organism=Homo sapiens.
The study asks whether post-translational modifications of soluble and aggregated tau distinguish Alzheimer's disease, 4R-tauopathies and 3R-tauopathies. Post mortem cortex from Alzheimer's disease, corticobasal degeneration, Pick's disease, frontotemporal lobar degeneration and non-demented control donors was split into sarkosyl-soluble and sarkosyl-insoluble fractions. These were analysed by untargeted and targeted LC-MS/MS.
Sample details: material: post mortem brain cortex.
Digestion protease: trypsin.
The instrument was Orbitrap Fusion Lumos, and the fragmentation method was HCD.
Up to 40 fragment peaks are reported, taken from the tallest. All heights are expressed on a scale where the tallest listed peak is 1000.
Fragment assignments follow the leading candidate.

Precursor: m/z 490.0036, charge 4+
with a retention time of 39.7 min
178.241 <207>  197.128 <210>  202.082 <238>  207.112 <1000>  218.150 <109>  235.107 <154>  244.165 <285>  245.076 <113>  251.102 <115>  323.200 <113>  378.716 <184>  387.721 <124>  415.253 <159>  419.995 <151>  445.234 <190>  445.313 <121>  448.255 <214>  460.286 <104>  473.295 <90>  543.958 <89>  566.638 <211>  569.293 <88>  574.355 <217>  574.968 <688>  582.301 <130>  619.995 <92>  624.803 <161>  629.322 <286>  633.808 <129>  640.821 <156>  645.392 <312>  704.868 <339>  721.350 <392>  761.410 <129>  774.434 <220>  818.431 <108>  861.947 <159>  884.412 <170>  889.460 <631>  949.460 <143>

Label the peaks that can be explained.
y_2 218.150; y_4 445.313; y_5 574.355; y_6 645.392; y_6++ 323.200; y_7 774.434; y_7++ 387.721; y_8 889.460; y_8++ 445.234; y_11++ 640.821; y_12++ 704.868; y_13++ 761.410; y_14++ 818.431; y_15++ 861.947; y_15+++ 574.968; y_16+++ 629.322; b_2 235.107; y_7-H2O++ 378.716; a_2 207.112; SN internal 202.082; DE internal 245.076; YS internal 251.102

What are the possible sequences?
AYSNIKDYIDEAEKVAK
Assignment confidence: almost certain, 99%
Also possible: -

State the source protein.
Laminin subunit alpha-2 (LAMA2, P24043), residues 1927 to 1943.

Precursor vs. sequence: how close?
The calculated m/z comes out at 490.0033, for an error of +0.6 ppm.

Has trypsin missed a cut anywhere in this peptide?
Yes, 2; the enzyme did not cut after K6 and K14.

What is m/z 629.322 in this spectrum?
m/z 629.322, ion y_16+++, the last 16 residues (YSNIKDYIDEAEKVAK), charge 3+.